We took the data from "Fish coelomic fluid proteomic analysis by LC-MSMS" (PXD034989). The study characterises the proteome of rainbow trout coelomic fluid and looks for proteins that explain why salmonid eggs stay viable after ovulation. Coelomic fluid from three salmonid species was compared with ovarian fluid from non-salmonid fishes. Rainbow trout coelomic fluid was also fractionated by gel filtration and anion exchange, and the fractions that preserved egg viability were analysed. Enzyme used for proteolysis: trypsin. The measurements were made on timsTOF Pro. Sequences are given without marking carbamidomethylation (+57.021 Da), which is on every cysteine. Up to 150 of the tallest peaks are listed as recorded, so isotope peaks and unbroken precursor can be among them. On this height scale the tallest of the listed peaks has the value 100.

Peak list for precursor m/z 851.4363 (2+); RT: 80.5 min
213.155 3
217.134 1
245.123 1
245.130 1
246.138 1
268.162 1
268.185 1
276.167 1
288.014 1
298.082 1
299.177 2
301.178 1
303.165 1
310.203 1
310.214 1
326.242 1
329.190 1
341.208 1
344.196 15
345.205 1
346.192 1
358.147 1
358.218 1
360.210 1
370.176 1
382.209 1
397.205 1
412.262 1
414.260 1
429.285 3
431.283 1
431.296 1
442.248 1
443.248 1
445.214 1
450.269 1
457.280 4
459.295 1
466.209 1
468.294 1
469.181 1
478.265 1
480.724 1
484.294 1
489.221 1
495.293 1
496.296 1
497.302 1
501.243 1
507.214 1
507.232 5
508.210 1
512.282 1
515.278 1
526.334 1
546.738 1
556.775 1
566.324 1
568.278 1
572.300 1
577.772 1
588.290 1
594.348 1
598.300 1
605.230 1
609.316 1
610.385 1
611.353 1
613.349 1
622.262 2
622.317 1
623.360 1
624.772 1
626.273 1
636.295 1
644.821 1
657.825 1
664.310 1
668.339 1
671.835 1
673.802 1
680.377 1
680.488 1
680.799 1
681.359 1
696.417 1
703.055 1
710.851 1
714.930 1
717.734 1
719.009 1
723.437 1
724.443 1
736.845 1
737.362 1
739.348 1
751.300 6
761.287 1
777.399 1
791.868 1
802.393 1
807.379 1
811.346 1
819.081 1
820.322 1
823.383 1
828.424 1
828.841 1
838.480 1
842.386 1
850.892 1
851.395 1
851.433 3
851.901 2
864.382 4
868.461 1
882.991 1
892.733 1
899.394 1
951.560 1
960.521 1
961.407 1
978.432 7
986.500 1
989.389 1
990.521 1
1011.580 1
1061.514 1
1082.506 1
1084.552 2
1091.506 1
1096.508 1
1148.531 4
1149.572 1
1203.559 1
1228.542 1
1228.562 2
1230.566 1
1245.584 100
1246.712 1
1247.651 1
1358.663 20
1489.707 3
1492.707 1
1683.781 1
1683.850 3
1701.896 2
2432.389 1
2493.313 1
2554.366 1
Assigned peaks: 276.167 [y2], 507.232 [y4], 622.262 [y5], 751.300 [y6], 864.382 [y7], 978.432 [y8], 1091.506 [y9], 1148.531 [y10], 1245.584 [y11], 1358.663 [y12], 1489.707 [y13], 213.155 [b2], 344.196 [b3], 457.280 [b4], 611.353 [b6], 838.480 [b8], 951.560 [b9], 329.190 [y3-H2O], 489.221 [y4-H2O], 605.230 [y5-NH3], 961.407 [y8-NH3], 1228.562 [y11-NH3], 736.845 [y13-NH3++], 429.285 [a4], 851.433 [precursor++], 217.134 [int LM-CO], 245.130 [int LM], 268.162 [int LPG], 382.209 [int PGLN], 495.293 [int PGLNL], 496.296 [int PGLNL 13C]
Suggested sequence: VLMLPGLNLEDCATR
Est. probability: 99%
Other contenders: none
Formula: C72H124N20O23S2; Intensity explained: 75%; Bonds covered: 11 of 14